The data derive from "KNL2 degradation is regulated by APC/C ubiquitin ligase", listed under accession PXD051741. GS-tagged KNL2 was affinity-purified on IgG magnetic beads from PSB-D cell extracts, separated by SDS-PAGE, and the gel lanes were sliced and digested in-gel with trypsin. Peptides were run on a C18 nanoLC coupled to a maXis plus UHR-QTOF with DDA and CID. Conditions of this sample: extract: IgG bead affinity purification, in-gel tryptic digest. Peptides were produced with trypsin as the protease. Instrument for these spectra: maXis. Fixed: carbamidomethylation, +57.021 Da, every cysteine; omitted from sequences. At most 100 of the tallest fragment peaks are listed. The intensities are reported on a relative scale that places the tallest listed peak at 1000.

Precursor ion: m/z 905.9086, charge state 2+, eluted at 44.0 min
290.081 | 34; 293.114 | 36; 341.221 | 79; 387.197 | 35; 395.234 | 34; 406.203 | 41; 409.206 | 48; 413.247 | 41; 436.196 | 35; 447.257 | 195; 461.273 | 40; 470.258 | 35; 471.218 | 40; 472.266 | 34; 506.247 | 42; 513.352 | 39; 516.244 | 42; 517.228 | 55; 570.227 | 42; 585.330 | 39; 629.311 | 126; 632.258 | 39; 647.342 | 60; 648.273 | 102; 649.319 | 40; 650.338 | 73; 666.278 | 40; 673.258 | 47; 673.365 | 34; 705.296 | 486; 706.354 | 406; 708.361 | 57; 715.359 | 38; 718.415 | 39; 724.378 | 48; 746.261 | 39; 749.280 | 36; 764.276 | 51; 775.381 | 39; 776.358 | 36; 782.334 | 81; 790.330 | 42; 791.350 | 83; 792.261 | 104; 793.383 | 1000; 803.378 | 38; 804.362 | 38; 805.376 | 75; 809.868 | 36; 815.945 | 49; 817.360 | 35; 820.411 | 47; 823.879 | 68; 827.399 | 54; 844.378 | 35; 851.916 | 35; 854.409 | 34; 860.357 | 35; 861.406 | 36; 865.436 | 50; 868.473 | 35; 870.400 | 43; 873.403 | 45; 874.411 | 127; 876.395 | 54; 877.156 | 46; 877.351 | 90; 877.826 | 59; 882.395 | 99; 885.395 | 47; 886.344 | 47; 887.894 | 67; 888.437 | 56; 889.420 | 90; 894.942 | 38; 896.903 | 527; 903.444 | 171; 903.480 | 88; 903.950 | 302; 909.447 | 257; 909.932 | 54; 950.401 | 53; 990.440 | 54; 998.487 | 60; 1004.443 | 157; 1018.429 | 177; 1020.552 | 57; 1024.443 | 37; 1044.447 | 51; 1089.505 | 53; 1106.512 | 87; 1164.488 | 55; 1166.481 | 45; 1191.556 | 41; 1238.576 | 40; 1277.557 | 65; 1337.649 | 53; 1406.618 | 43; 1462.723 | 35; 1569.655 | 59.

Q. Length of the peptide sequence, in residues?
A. Residues: 15.

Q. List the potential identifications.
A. QLYELCEAVGPDCTR [99%]

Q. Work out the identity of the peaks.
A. 436.196 is y3; 648.273 is y5; 705.296 is y6; 804.362 is y7; 1004.443 is y9; 1164.488 is y10; 1277.557 is y11; 1406.618 is y12; 1569.655 is y13; 647.342 is b5; 1106.512 is b9; 387.197 is b3-H2O; 516.244 is b4-H2O; 517.228 is b4-NH3; 790.330 is b6-NH3; 1089.505 is b9-NH3; 896.903 is parent-H2O++

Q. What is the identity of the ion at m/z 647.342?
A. m/z 647.342 is due to b5, that is, the first 5 residues (QLYEL), charge 1+.

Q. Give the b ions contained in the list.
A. b5 and b9.

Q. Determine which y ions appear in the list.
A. y3, y5, y6, y7, y9, y10, y11, y12 and y13.